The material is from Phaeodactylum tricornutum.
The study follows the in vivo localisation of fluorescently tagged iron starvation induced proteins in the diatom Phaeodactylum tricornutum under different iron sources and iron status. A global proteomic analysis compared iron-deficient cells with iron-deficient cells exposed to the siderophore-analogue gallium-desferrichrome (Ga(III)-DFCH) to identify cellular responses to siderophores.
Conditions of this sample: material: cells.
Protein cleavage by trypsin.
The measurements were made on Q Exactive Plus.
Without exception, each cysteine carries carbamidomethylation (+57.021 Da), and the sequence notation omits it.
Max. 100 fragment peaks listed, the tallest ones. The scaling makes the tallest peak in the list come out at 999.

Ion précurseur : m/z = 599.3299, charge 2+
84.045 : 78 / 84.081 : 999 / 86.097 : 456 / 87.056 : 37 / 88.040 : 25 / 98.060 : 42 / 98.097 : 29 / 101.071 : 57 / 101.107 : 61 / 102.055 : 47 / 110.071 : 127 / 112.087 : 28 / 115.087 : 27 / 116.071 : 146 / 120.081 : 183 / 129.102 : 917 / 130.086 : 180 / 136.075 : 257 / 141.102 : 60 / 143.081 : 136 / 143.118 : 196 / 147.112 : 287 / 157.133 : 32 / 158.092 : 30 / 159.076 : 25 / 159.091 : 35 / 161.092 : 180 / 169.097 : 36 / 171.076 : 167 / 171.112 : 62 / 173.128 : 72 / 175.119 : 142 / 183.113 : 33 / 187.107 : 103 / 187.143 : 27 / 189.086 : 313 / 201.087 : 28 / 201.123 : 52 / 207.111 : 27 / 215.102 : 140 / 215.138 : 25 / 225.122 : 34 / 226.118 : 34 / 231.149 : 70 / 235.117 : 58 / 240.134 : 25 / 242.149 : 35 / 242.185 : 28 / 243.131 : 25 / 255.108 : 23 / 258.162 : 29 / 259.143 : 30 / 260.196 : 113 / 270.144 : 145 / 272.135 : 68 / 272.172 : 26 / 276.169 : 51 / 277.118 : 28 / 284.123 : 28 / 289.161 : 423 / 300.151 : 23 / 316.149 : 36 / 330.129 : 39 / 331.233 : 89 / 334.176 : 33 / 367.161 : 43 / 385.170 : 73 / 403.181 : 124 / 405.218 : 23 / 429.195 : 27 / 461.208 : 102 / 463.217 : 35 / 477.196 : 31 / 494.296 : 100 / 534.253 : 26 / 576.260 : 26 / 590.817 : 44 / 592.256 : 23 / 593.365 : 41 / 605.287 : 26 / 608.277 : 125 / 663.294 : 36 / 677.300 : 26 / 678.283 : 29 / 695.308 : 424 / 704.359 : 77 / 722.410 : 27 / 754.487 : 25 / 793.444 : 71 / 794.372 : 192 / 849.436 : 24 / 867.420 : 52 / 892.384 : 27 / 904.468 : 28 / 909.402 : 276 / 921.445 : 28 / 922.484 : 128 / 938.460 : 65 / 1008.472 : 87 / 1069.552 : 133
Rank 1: KFEAEVYALK, 0.99
Intensity explained: 48%
Cleavages seen: 9 of 9
From protein: Elongation factor Tu, chloroplastic (TufA, B7GA11)
Neutral mass: 1196.645 Da
Fragment assignments:
* 147.11 = y1
* 260.20 = y2
* 331.23 = y3
* 494.30 = y4
* 593.37 = y5
* 722.41 = y6
* 793.44 = y7
* 922.48 = y8
* 1069.55 = y9
* 276.17 = b2
* 605.29 = b5
* 704.36 = b6
* 867.42 = b7
* 938.46 = b8
* 129.10 = y1-H2O
* 130.09 = y1-NH3
* 242.19 = y2-H2O
* 904.47 = y8-H2O
* 258.16 = b2-H2O
* 259.14 = b2-NH3
* 101.11 = a1
* 590.82 = p-NH3(2+)
* 330.13 = int EAE
* 334.18 = int VYA
* 429.20 = int EAEV
* 463.22 = int AEVY
* 477.20 = int FEAE
* 84.05 = immonium E-H2O
* 84.08 = immonium K-NH3
* 86.10 = immonium L/I
* 102.06 = immonium E
* 120.08 = immonium F
* 136.08 = immonium Y
Likely interfering peptide: STVDVSFGDNR (2+, m/z 598.78): y1 175.12, b2 189.09, y2 289.16, b4 403.18, y4 461.21, y5 608.28, y6 695.31, y7 794.37, y8 909.40, y9 1008.47